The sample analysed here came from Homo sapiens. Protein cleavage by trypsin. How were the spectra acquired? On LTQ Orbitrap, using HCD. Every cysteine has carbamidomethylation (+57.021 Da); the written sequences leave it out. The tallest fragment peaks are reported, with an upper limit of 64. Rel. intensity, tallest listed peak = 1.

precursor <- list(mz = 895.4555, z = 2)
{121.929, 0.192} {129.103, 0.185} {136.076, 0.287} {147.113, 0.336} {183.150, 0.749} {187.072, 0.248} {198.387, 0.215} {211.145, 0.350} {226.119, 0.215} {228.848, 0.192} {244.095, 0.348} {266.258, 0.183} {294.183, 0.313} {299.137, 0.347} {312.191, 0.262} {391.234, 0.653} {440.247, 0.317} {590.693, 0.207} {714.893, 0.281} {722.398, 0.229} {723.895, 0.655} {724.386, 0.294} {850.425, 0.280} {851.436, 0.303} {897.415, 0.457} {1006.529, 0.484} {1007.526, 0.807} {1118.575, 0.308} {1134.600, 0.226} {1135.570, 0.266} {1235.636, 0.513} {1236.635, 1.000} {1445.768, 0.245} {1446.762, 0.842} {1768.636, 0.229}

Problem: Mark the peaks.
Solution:
y1: 147.113
y2: 294.183
y3: 391.234
y7: 850.425
y9: 1006.529
y10: 1134.600
y11: 1235.636
y13: 1445.768
b2: 187.072
b3: 244.095
y1-18: 129.103
y16-17^2: 851.436
int. TPI: 312.191

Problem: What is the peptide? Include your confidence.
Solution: ADGTPITQGVETTQPFK
Confidence: 0.99

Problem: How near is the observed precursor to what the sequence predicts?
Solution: Calc. m/z 895.4520, error +3.9 ppm.

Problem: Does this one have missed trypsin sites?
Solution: Zero.

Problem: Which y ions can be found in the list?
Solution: y1, y2, y3, y7, y9, y10, y11 and y13.

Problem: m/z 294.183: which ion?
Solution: The peak at m/z 294.183 belongs to y2, i.e. the last 2 residues (FK), charge 1+.